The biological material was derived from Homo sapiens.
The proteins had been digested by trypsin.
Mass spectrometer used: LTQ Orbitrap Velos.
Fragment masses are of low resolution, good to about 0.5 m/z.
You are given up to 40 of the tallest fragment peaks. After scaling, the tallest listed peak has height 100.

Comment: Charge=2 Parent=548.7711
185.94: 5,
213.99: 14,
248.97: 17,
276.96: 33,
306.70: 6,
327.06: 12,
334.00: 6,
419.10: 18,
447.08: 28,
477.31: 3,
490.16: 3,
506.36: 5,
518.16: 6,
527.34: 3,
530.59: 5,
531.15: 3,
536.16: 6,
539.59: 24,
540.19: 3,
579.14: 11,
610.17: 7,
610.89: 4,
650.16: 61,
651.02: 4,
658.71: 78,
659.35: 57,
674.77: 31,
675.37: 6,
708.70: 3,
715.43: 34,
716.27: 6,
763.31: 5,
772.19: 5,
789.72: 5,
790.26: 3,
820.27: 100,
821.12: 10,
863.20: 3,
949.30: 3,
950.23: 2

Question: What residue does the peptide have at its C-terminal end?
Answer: Lysine, i.e. K.

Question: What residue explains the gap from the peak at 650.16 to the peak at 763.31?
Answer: The observed gap, 113.15, agrees with the residue mass of leucine or isoleucine (L/I), 113.08.

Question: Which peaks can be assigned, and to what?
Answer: {"248.97": "a2", "276.96": "b2", "334.00": "b3", "419.10": "a4", "447.08": "b4", "490.16": "a5", "518.16": "b5", "539.59": "prec-H2O++", "579.14": "y5", "650.16": "y6", "651.02": "y6 isotope", "763.31": "y7", "820.27": "y8", "821.12": "y8 isotope", "863.20": "b8", "949.30": "y9"}

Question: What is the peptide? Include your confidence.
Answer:
  FEGIACEISK | 99%

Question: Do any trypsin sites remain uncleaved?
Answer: Missed cleavages: none.

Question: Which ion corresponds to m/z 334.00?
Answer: The peak at m/z 334.00 is b3: the first 3 residues (FEG), charge 1+.

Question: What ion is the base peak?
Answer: The peak at m/z 820.27 is assigned to y8, which represents the last 8 residues (GIACEISK), charge 1+.

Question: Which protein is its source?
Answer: Complement component C9 (C9, P02748), residues 534 to 543.